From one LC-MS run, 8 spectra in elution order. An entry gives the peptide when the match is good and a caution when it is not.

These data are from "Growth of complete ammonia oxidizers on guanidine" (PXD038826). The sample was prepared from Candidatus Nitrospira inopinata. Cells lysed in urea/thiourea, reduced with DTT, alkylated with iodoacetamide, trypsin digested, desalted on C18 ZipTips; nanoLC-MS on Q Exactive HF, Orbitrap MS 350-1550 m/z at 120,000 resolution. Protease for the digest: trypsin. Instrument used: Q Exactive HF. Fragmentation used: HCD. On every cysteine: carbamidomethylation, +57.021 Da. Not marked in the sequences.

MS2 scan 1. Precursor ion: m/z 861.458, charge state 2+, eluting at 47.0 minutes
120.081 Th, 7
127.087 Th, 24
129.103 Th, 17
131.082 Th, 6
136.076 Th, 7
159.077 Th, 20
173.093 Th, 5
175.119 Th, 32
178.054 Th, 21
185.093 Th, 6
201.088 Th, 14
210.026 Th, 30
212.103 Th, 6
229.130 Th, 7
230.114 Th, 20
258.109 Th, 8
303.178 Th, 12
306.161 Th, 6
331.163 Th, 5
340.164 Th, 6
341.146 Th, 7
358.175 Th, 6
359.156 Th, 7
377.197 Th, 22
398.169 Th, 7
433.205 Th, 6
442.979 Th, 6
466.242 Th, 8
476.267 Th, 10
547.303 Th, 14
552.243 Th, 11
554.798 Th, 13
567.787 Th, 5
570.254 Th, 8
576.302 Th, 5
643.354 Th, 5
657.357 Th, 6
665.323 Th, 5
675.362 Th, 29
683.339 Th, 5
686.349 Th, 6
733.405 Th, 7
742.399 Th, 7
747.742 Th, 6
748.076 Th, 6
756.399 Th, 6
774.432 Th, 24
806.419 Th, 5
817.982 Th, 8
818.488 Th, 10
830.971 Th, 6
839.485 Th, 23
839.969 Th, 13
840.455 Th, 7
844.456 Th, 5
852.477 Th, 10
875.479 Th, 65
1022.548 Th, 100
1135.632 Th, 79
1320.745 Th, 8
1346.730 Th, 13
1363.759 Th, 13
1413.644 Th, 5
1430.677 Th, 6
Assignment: SAAEGK[Carbamyl]LFTVQAVAMR - 90%
Chemical formula: C74H124N22O23S
Bond coverage: 13 of 15
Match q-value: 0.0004
Protein's organism: Candidatus Nitrospira
Peak labels:
F immonium	120.081
a2	131.082
b2	159.077
internal-AE-CO	173.093
y1	175.119
internal-AE	201.088
b3-H2O	212.103
internal-GK[Carbamyl]	229.130
b3	230.114
internal-AEG	258.109
y2	306.161
a4	331.163
internal-EGK[Carbamyl]-H2O	340.164
b4-H2O	341.146
internal-EGK[Carbamyl]	358.175
b4	359.156
y3	377.197
b5-H2O	398.169
y4	476.267
y5	547.303
b6-NH3	570.254
y6	675.362
b7-NH3	683.339
y7	774.432
y8	875.479
y9	1022.548
y10	1135.632
y12-NH3	1346.730
y12	1363.759

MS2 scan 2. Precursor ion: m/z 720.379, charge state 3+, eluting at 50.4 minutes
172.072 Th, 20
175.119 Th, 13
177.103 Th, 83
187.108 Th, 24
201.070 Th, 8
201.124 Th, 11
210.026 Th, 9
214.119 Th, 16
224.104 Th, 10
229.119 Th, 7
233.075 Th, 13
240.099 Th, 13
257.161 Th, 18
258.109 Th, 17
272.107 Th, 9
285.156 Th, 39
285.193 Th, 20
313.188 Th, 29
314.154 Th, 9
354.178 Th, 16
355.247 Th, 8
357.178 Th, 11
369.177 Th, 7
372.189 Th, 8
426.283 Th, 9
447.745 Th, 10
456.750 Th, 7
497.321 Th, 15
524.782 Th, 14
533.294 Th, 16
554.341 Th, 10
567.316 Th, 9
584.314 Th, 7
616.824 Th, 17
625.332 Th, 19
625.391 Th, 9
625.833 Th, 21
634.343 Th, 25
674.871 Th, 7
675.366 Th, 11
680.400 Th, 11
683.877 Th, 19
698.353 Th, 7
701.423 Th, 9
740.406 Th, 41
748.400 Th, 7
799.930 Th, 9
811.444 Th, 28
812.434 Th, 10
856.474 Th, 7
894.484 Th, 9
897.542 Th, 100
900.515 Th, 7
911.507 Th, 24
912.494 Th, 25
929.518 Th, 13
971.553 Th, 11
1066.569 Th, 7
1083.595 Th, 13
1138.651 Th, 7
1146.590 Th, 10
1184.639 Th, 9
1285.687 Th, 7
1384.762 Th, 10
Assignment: Q[Deamidated]RSDIRAFPILSEWFHR - 30%; alternatively AAETARAAGLTVFAGM[Oxidation]LHEAR - 20%; alternatively something else - 50%
Peak labels (first sequence):
y1	175.119
b10-H2O++	584.314
y15+++	625.332
y9	1184.639

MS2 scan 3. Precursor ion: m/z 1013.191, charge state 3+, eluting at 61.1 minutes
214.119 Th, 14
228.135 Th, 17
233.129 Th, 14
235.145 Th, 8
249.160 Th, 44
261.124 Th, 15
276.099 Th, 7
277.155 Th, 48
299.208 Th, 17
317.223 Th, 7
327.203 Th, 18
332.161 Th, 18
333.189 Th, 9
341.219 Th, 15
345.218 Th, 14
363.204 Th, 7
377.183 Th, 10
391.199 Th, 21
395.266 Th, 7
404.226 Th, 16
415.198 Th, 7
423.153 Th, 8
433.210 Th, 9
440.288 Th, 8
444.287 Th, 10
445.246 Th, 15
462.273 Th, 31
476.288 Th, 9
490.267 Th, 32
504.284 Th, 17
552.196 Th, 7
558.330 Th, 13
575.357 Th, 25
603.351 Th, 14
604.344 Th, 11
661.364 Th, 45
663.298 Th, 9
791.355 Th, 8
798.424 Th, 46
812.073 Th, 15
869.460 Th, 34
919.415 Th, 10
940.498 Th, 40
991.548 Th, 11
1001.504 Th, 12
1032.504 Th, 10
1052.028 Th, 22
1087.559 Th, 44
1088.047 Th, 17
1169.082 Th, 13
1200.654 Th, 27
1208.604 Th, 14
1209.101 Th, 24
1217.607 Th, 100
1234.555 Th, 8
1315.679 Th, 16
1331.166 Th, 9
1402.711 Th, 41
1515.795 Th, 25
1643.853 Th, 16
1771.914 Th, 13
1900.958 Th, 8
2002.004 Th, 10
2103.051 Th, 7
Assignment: IYVGGLPYATTEQQLSDLFAAHGTVASAR isolated at M+1 - 99%
Chemical formula: C136H210N36O43
Bond coverage: 22 of 28
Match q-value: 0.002
Protein's organism: Candidatus Nitrospira
Peak labels:
internal-VGG	214.119
internal-GGL	228.135
internal-PY-CO	233.129
a2	249.160
internal-PY	261.124
b2	277.155
internal-VGGL	327.203
internal-PYA	332.161
y3	333.189
internal-YVGG	377.183
y8-NH3++	391.199
y4	404.226
internal-PYAT	433.210
internal-LPYA	445.246
a5	462.273
b5	490.267
a6	575.357
b6	603.351
y6	604.344
y7	661.364
internal-PYATTE	663.298
y8	798.424
y9	869.460
y10	940.498
y19++	1001.504
y20++	1052.028
y11	1087.559
y22++	1169.082
y12	1200.654
b23-NH3++	1208.604
y23-NH3++	1209.101
y23++	1217.607
y13	1315.679
y26++	1331.166
y14	1402.711
y15	1515.795
y16	1643.853
y17	1771.914
y18	1900.958
y19	2002.004
y20	2103.051

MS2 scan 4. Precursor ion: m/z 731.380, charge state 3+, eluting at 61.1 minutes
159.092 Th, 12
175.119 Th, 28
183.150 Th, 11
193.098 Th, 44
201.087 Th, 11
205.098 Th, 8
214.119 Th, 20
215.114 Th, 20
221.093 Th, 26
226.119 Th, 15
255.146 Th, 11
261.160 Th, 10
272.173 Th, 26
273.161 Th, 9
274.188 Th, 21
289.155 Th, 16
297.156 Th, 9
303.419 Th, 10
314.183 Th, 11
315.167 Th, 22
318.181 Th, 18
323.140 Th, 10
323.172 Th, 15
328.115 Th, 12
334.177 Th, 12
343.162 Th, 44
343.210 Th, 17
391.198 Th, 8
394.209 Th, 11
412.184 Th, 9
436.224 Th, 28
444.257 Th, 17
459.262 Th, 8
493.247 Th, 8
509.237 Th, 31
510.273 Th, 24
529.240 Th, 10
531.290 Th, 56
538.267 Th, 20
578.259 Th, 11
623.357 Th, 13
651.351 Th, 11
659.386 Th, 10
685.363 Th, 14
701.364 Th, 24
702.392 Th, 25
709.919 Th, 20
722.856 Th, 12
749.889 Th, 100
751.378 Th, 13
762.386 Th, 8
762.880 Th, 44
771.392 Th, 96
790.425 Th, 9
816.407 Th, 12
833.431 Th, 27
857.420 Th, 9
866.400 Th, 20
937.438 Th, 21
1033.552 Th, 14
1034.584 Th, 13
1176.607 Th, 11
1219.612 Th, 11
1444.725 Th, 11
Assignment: GYLGFLPPQADSLMK[Carbamyl]STAPR - 90%
Chemical formula: C98H154N26O29S
Bond coverage: 15 of 19
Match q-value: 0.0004
Protein's organism: Candidatus Nitrospira
Peak labels:
y1	175.119
a2	193.098
internal-GF	205.098
y4-NH3++	214.119
b2	221.093
internal-PQ	226.119
y2-NH3	255.146
internal-FL	261.160
y2	272.173
internal-PQA	297.156
internal-LGF	318.181
internal-PPQ	323.172
b3	334.177
y3	343.210
b4	391.198
internal-PPQA	394.209
internal-PQAD	412.184
y4	444.257
internal-PPQAD	509.237
a5	510.273
y5	531.290
b5	538.267
a6	623.357
b6	651.351
y6-NH3	685.363
y6	702.392
y14-H2O++	762.386
y14-NH3++	762.880
y14++	771.392
y7-NH3	816.407
y7	833.431
y9	1033.552
y11	1219.612
y13	1444.725

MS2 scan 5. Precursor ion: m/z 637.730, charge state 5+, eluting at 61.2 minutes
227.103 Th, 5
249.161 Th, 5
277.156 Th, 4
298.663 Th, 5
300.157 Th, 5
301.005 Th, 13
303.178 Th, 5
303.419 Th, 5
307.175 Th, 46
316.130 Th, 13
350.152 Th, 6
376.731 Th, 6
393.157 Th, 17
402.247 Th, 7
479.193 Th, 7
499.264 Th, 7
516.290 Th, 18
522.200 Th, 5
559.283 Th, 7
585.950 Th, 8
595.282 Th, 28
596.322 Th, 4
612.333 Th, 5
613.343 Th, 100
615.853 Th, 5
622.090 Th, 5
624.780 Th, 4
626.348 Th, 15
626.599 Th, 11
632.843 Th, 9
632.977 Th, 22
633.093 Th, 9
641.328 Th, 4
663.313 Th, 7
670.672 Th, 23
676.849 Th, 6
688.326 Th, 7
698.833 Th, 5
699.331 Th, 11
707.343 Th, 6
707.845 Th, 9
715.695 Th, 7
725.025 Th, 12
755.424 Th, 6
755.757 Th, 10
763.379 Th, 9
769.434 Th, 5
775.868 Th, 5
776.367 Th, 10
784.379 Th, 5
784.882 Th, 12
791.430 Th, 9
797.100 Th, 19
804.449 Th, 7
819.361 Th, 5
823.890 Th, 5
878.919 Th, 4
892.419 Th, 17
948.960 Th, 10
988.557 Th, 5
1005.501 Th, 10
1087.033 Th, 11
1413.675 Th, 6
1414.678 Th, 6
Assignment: SRSIDEMKDADDLIGHILYLEGVPNVQR isolated at M+1 - 99%
Chemical formula: C137H223N39O46S
Bond coverage: 14 of 27
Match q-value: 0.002
Protein's organism: Candidatus Nitrospira
Peak labels:
internal-LY-CO	249.161
internal-LY	277.156
y5-NH3++	298.663
internal-LEG	300.157
y2	303.178
y5++	307.175
y3	402.247
y4-NH3	499.264
y4	516.290
b5	559.283
b16+++	595.282
y5-NH3	596.322
y5	613.343
b11++	624.780
b17+++	632.977
b18+++	670.672
b6	688.326
b19+++	725.025
y7	769.434
b7	819.361
b15++	823.890
b16++	892.419
b17++	948.960
b18++	1005.501
b19++	1087.033

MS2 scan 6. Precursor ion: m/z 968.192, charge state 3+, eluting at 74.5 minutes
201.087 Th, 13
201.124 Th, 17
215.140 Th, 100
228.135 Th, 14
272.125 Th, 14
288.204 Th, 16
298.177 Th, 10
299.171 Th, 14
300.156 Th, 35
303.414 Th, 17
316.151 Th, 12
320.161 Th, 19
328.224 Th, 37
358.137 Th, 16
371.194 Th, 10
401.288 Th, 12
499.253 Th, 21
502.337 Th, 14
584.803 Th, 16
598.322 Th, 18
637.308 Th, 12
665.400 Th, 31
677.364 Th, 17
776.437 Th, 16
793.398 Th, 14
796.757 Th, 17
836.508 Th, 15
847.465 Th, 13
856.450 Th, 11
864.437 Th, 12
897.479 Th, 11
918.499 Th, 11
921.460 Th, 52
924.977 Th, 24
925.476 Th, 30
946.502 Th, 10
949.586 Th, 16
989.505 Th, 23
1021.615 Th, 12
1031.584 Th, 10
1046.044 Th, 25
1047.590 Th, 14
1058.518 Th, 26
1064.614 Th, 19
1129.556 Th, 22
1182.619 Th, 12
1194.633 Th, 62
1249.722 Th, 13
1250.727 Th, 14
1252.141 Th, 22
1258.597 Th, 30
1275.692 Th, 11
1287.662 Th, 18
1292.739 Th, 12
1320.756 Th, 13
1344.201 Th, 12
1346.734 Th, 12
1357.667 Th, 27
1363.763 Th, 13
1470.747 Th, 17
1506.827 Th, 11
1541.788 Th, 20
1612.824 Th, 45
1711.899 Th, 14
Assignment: TLLADPTVIEHVAALVEAHGAGVWFER isolated at M+1 - 90%
Chemical formula: C133H205N35O38
Bond coverage: 19 of 26
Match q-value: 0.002
Protein's organism: Candidatus Nitrospira
Peak labels:
internal-EA	201.087
internal-TV	201.124
b2	215.140
internal-AGV	228.135
internal-PTV	298.177
internal-LAD	300.156
b3	328.224
y4	637.308
internal-PTVIEH	677.364
y6	793.398
y16++	856.450
y7	864.437
y8	921.460
y17++	924.977
y17++ iso1	925.476
y18++	989.505
y19++	1046.044
y9	1058.518
y10	1129.556
y22++	1194.633
y23++	1252.141
y11	1258.597
y24++	1287.662
y25++	1344.201
y12	1357.667
y13	1470.747
y14	1541.788
y15	1612.824
y16	1711.899

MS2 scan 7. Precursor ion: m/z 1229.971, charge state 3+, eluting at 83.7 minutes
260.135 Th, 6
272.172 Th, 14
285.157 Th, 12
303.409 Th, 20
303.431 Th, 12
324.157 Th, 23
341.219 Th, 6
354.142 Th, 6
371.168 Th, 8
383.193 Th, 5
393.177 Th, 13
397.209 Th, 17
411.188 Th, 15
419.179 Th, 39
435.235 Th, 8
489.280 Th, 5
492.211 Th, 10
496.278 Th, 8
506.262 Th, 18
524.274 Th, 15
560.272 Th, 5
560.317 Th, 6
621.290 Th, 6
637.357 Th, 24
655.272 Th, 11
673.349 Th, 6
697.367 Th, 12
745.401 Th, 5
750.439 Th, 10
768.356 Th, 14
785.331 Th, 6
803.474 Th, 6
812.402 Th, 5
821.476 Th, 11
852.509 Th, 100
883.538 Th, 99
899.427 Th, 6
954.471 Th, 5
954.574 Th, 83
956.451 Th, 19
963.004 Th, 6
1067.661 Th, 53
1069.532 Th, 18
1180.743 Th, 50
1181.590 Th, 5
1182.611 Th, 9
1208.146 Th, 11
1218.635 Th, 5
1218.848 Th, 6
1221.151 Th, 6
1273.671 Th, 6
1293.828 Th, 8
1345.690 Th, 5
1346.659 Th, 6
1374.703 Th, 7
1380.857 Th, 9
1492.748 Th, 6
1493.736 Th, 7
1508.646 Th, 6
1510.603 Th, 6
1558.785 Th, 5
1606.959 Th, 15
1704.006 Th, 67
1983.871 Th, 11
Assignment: IDDETGTAADGGLFYTENLPPESILIAPILASQVR isolated at M+1 - 90%
Chemical formula: C164H260N40O56
Bond coverage: 10 of 34
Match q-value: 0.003
Protein's organism: Candidatus Nitrospira
Peak labels:
internal-PPE	324.157
internal-PPES	411.188
y4	489.280
internal-PPESI	524.274
y5	560.317
internal-PPESIL	637.357
b8-H2O	785.331
y16++	852.509
y8	883.538
y9	954.574
y10	1067.661
y11	1180.743
y12	1293.828
y13	1380.857
b15-H2O	1508.646
y15	1606.959
y16	1704.006
b19	1983.871

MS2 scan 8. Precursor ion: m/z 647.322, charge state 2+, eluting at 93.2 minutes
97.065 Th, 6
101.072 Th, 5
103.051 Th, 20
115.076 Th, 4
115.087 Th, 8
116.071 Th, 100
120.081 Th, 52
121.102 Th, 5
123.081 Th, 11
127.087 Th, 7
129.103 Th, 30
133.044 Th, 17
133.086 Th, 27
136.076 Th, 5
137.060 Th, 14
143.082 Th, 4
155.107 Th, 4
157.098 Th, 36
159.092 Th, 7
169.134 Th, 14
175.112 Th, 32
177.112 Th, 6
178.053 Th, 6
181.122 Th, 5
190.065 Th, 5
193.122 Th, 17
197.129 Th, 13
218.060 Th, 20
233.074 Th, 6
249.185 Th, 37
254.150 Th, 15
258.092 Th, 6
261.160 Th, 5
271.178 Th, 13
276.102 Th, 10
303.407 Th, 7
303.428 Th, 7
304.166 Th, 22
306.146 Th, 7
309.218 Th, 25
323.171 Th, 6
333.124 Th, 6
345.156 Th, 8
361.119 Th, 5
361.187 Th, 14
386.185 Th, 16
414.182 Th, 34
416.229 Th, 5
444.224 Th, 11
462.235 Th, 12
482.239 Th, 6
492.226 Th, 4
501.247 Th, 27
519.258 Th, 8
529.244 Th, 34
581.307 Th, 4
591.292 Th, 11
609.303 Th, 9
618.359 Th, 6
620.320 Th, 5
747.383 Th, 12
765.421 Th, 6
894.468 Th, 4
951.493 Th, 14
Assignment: [Carbamyl]-LFGTGFVPVGCP - 90%
Chemical formula: C60H88N14O16S
Bond coverage: 9 of 11
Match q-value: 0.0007
Protein's organism: Candidatus Nitrospira
Peak labels:
y1	116.071
F immonium	120.081
a1	129.103
C(cam) immonium	133.044
b1	157.098
internal-VP-CO	169.134
internal-GC-CO	190.065
internal-VP	197.129
internal-GC	218.060
internal-PVG	254.150
y2-H2O	258.092
y2	276.102
b2	304.166
internal-FGT	306.146
y3	333.124
b3	361.187
y4-H2O	414.182
b4-H2O	444.224
b4	462.235
b5-H2O	501.247
b5	519.258
y5	529.244
b7-H2O	747.383